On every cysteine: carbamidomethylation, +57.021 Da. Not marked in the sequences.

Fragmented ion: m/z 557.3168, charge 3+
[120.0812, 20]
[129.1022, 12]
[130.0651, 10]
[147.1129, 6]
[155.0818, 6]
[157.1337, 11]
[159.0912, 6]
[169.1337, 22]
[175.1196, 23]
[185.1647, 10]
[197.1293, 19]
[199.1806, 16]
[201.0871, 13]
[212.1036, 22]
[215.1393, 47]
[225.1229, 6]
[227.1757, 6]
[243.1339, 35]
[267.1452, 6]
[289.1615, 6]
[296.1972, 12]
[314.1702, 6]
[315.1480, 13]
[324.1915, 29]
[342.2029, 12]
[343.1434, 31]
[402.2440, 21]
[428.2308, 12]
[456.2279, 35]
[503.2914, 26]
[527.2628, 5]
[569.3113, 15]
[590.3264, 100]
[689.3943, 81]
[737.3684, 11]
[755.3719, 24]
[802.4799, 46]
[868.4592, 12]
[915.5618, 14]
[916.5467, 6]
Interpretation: ELVAPGGMLIVSTLNR, probability 0.99
Mods: none
Chemical formula: C73H128N20O22S
Mass error: +3.2 ppm
Intensity explained: 77%
Backbone bonds with an ion: 10 of 15
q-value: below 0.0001
Taxon: Paracoccus denitrificans
Ions assigned:
- 590.3264: y5
- 689.3943: y6
- 215.1393: a2
- 802.4799: y7
- 243.1339: b2
- 456.2279: internal PGGML
- 343.1434: internal PGGM
- 324.1915: b3-H2O
- 503.2914: y4
- 755.3719: b8
- 175.1196: y1
- 212.1036: internal PGG
- 402.2440: y3
- 199.1806: internal LI-CO
- 569.3113: internal PGGMLI
- 915.5618: y8
- 868.4592: b9
- 342.2029: b3
- 737.3684: b8-H2O
- 289.1615: y2
- 227.1757: internal LI
- 225.1229: b2-H2O
- 155.0818: internal PG

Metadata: Sample from Paracoccus denitrificans PD1222. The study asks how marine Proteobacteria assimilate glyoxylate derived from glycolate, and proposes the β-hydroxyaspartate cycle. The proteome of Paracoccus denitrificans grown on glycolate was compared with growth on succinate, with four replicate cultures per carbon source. Experimental condition: strain: PD1222; material: cells; time: mid-exponential phase; extract: SDS lysate, tryptic peptides (SP3). Cleaved with trypsin. Which instrument? Q Exactive.